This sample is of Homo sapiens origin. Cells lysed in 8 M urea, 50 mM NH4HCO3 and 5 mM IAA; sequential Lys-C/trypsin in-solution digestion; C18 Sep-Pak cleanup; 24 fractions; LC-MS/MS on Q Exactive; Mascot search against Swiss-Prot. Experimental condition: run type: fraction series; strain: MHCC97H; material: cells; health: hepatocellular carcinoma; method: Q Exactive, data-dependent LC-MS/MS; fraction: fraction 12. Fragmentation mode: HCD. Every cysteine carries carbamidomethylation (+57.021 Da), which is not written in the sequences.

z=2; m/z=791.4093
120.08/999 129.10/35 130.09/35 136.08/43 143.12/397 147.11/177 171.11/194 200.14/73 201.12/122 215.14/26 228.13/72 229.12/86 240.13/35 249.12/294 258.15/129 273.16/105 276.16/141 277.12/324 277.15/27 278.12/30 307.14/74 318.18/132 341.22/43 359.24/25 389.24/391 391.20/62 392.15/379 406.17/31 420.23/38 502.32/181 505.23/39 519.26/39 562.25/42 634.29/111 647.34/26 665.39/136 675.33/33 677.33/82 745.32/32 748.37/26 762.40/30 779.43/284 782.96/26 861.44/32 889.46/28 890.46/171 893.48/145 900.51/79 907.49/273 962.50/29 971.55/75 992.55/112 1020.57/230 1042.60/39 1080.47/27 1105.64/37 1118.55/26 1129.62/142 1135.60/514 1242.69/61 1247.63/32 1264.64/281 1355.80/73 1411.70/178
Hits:
  GIFEDLQNYILEK (prob. 0.99)
Modified residues: none; Protein match: Thioredoxin-related transmembrane protein 4 (TMX4, Q9H1E5); Observed mass: 1580.804 Da
Fragment matches:
120.08/999(immonium F) 129.10/35(y1-H2O) 130.09/35(y1-NH3) 136.08/43(immonium Y) 143.12/397(a2) 147.11/177(y1) 171.11/194(b2) 200.14/73(none) 201.12/122(int. DL-CO) 215.14/26(none) 228.13/72(none) 229.12/86(int. DL) 240.13/35(none) 249.12/294(int. FE-CO) 258.15/129(y2-H2O) 273.16/105(none) 276.16/141(y2) 277.12/324(int. FE) 277.15/27(none) 278.12/30(none) 307.14/74(none) 318.18/132(b3) 341.22/43(none) 359.24/25(none) 389.24/391(y3) 391.20/62(int. NYI) 392.15/379(int. FED) 406.17/31(int. QNY) 420.23/38(none) 502.32/181(y4) 505.23/39(int. IFED) 519.26/39(none) 562.25/42(b5) 634.29/111(none) 647.34/26(a6) 665.39/136(y5) 675.33/33(b6) 677.33/82(none) 745.32/32(none) 748.37/26(none) 762.40/30(y6-NH3) 779.43/284(y6) 782.96/26(none) 861.44/32(none) 889.46/28(none) 890.46/171(y7-NH3) 893.48/145(none) 900.51/79(none) 907.49/273(y7) 962.50/29(none) 971.55/75(none) 992.55/112(none) 1020.57/230(y8) 1042.60/39(none) 1080.47/27(none) 1105.64/37(none) 1118.55/26(none) 1129.62/142(none) 1135.60/514(y9) 1242.69/61(none) 1247.63/32(y10-NH3) 1264.64/281(y10) 1355.80/73(none) 1411.70/178(y11)